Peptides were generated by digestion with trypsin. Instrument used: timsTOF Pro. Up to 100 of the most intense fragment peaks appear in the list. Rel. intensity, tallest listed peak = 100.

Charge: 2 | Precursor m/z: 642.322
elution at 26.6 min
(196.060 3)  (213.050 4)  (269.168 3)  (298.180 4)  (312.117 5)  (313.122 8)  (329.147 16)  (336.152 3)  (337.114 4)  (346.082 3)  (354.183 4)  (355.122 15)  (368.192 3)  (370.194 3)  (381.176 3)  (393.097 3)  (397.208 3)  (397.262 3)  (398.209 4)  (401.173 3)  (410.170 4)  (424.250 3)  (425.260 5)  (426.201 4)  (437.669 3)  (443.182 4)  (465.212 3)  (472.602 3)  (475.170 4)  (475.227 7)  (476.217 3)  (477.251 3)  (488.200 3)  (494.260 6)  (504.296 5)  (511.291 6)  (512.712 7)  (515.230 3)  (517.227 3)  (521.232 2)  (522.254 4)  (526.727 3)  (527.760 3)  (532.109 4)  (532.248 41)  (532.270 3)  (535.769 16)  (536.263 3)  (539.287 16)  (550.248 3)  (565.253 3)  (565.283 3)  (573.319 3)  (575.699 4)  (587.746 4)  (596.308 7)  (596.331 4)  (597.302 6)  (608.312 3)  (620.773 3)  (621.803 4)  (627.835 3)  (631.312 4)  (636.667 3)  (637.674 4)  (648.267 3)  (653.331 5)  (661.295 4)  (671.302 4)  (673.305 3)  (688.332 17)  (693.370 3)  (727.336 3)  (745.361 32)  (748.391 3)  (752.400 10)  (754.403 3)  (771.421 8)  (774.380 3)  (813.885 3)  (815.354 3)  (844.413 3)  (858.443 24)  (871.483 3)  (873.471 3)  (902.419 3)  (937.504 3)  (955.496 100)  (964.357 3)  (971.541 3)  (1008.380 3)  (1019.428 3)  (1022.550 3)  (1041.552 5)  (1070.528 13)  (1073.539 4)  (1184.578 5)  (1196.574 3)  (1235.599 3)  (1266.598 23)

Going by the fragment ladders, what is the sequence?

Precursor record: m/z 642.322 | charge 2+ | neutral mass 1282.629 Da.

y series, C-terminal residue first, counted from water plus a proton (19.018):
y? 475.227: +456.209 = residues left unassigned
y? 532.248: +57.021 = G
y? 631.312: +99.064 = V
y? 688.332: +57.020 = G
y? 745.361: +57.029 = G
y? 858.443: +113.082 = L/I
y? 955.496: +97.053 = P
y? 1070.528: +115.032 = D
y? 1184.578: +114.050 = N
From the final y ion to the full peptide (MH+): 99.06 = V

The b-ion series, read from the N-terminus, with a start of 1.007 (one proton):
b? 329.147: +328.140 = residues left unassigned
b? 426.201: +97.054 = P
b? 539.287: +113.086 = L/I
b? 596.308: +57.021 = G
b? 653.331: +57.023 = G
b? 752.400: +99.069 = V

From these steps alone: VNDPLGGVG{456.209}. Read L as L or I.

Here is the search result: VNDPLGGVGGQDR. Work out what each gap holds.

GQDR weighs 456.208, for the gap of 456.209.
Its calculated mass is 1282.627 Da, and the precursor gives 1282.629.

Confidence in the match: confident
Identified fragments: 312.117 is b3-17; 329.147 is b3; 401.173 is y3-17; 426.201 is b4; 475.227 is y4; 511.291 is a5; 515.230 is y5-17; 522.254 is b5-17; 532.248 is y5; 535.769 is y11^2; 539.287 is b5; 596.308 is b6; 631.312 is y6; 653.331 is b7; 671.302 is y7-17; 688.332 is y7; 727.336 is y8-18; 745.361 is y8; 752.400 is b8; 858.443 is y9; 955.496 is y10; 1070.528 is y11; 1184.578 is y12